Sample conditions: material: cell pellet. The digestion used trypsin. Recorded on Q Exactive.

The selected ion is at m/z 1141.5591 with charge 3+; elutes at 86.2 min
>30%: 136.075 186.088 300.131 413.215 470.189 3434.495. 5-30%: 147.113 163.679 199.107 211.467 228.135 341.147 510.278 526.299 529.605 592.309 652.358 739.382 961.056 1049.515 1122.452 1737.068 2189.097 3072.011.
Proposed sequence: NANIIILDEASAAADPENEYEIQQAFSNLMK
Reliability: about even, 60%
Alternative assignments: anything else - about even, 40%
Neutral mass: 3421.655 Da
Marked peaks: y1 +K 147.113, y5 592.309, y6 +F 739.382, b2 +NA 186.088, b3 +N 300.131, b4 +I 413.215, b5 +I 526.299, y9-NH3 1049.515, internal NI 228.135, internal PEN 341.147, internal PENE 470.189, Imm-Y 136.075